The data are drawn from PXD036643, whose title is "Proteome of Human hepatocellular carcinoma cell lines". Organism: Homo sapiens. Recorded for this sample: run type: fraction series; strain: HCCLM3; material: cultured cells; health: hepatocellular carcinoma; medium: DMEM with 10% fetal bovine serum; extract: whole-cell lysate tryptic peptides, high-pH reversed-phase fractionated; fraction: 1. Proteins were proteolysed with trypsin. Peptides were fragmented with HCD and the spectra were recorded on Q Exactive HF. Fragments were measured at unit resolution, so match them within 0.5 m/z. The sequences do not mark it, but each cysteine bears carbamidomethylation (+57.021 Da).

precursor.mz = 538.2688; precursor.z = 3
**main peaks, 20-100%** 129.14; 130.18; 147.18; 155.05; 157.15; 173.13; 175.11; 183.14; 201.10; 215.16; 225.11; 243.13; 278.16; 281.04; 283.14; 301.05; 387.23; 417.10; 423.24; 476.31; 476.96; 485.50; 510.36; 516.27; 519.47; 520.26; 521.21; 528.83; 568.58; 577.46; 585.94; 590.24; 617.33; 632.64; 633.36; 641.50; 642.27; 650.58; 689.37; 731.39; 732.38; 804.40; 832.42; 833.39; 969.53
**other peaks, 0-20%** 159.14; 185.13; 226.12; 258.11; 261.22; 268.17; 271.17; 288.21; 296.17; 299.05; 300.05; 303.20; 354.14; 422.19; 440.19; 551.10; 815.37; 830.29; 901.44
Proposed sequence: EALENSHTNTEVLR (prob. 0.99)
PTMs: none; Molecular formula: C66H109N21O26; Theoretical neutral mass: 1611.7853 Da; Error: -0.4 ppm; Bond coverage: 12 of 13; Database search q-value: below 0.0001; Protein: Charged multivesicular body protein 4c (CHMP4C, Q96CF2); Position in protein: 94-107; Species: Homo sapiens; Measured neutral mass: 1611.785 Da
Peak identities:
y7+	832.42
y8++	485.50
y7+ M+1	833.39
y6+	731.39
y1+	175.11
a2+	173.13
y3+	387.23
b2+	201.10
y11++	650.58
y4+	516.27
y5+	617.33
y9++	528.83
y10++	585.94
y6+ M+1	732.38
y8+	969.53
b3-H2O+	296.17
y7-NH3+	815.37
y2+	288.21
y2-NH3+	271.17